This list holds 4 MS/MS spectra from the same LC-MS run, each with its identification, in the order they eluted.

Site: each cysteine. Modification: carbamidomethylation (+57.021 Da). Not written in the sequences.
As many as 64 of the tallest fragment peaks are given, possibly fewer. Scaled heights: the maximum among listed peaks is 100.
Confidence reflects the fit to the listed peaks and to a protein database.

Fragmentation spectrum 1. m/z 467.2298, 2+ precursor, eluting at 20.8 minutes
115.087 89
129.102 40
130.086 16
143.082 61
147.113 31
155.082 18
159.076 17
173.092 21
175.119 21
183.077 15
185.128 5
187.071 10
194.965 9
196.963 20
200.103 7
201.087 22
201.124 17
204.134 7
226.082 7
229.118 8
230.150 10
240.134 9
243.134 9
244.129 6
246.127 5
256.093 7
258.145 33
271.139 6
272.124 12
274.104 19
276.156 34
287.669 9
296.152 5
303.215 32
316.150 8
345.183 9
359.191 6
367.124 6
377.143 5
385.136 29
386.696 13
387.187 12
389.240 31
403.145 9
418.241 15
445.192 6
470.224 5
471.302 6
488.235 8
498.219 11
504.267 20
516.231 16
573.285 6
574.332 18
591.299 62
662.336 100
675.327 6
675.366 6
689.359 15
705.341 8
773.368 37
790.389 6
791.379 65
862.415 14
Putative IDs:
* AAQ(+0.98)ASDLEK (confidence 0.99)
Mass error: -0.0 ppm; Matched intensity: 69%; Bonds covered: 8 of 8
Labelled peaks: a2 = 115.087 | y1-H2O = 129.102 | y1-NH3 = 130.086 | b2 = 143.082 | y1 = 147.113 | AS internal = 159.076 | AQ(+0.98)-CO internal = 173.092 | AQ(+0.98) internal = 201.087 | DL-CO internal = 201.124 | DL internal = 229.118 | LE internal = 243.134 | a3 = 244.129 | ASD-H2O internal = 256.093 | y2-H2O = 258.145 | b3 = 272.124 | ASD internal = 274.104 | y2 = 276.156 | y5^2+ = 296.152 | SDL internal = 316.150 | y7-H2O^2+ = 387.187 | y3 = 389.240 | Q(+0.98)ASD internal = 403.145 | SDLE internal = 445.192 | y4 = 504.267 | y5-H2O = 573.285 | y5 = 591.299 | y6 = 662.336 | y7-H2O = 773.368 | y7 = 791.379 | y8 = 862.415

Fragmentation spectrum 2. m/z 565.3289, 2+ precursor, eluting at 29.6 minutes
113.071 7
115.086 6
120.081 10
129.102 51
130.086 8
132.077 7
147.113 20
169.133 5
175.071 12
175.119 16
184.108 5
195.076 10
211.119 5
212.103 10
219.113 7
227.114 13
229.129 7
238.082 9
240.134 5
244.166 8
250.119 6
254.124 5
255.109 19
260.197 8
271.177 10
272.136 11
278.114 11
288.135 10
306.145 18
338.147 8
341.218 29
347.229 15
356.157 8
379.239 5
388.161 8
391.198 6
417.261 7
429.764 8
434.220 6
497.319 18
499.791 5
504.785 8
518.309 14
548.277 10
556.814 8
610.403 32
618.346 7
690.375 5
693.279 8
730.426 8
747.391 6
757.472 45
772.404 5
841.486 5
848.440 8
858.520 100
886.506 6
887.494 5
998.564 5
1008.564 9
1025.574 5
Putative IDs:
* N(+0.98)RTFLRPPK (confidence 0.90)
* NR(+0.98)TFLRPPK (confidence 0.10)
The peaks do not settle the modification site.
Mass error: +2.5 ppm; Matched intensity: 56%; Bonds covered: 7 of 8
Labelled peaks for the first candidate: immonium F = 120.081 | y1-H2O = 129.102 | y1-NH3 = 130.086 | y1 = 147.113 | y2 = 244.166 | b2-H2O = 254.124 | b2-NH3 = 255.109 | b2 = 272.136 | y3 = 341.218 | b3-NH3 = 356.157 | y6^2+ = 379.239 | FLR internal = 417.261 | y7^2+ = 429.764 | y4 = 497.319 | RTFL internal = 518.309 | precursor-NH3^2+ = 556.814 | y5 = 610.403 | y6 = 757.472 | b6-NH3 = 772.404 | y7-NH3 = 841.486 | y7 = 858.520

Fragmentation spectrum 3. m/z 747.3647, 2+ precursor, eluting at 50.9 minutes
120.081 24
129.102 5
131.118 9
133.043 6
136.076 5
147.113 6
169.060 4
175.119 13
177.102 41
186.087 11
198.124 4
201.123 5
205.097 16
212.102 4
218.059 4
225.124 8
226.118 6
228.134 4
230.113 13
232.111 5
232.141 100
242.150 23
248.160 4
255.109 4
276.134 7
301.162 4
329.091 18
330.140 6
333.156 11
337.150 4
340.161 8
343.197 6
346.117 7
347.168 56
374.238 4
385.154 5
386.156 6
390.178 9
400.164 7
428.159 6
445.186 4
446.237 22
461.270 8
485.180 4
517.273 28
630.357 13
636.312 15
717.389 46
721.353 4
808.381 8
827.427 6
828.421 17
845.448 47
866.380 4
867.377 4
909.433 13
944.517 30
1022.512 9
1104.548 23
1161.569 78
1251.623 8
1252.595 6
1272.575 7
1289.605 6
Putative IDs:
* GFQGCVQSLAVN(+0.98)GR (confidence 0.99)
Mass error: +3.7 ppm; Matched intensity: 72%; Bonds covered: 12 of 13
Labelled peaks: immonium F = 120.081 | immonium C(cam) = 133.043 | y1 = 175.119 | a2 = 177.102 | QG internal = 186.087 | SL internal = 201.123 | b2 = 205.097 | GC internal = 218.059 | VQ internal = 228.134 | y2 = 232.141 | FQ internal = 276.134 | y3-NH3 = 330.140 | b3 = 333.156 | QGC internal = 346.117 | y3 = 347.168 | b4 = 390.178 | QGCV internal = 445.186 | y4 = 446.237 | y5 = 517.273 | y6 = 630.357 | y12-H2O^2+ = 636.312 | y7 = 717.389 | y8-NH3 = 828.421 | y8 = 845.448 | y9 = 944.517 | y10 = 1104.548 | y11 = 1161.569

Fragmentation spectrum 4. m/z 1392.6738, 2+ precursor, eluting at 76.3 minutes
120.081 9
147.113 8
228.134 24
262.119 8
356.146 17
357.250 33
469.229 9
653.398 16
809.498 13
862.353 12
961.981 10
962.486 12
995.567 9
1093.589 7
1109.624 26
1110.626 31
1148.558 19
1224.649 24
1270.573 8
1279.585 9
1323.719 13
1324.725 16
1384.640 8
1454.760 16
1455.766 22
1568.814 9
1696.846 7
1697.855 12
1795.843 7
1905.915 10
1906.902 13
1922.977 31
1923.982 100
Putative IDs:
* LNFN(+0.98)GEGEPEELMVDNWRPAQPLK (confidence 0.90)
Mass error: +3.8 ppm; Matched intensity: 63%; Bonds covered: 11 of 23
Labelled peaks: immonium F = 120.081 | y1 = 147.113 | b2 = 228.134 | NF internal = 262.119 | EPE internal = 356.146 | y3 = 357.250 | PEEL internal = 469.229 | y6 = 653.398 | y7 = 809.498 | b8 = 862.353 | y16^2+ = 961.981 | y16^2+ isotope = 962.486 | y8 = 995.567 | y9 = 1109.624 | y9 isotope = 1110.626 | y10 = 1224.649 | y11 = 1323.719 | y11 isotope = 1324.725 | y12 = 1454.760 | y12 isotope = 1455.766 | y16 = 1922.977

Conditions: Source organism: Homo sapiens. Experimental condition: clinical group: histologically normal; time: adult; material: retina; extract: basic reversed-phase peptide fractionation; method: basic reversed-phase fractionation, LTQ Orbitrap Elite; fraction: 09. Digestion was done with trypsin. Ion dissociation was performed by HCD.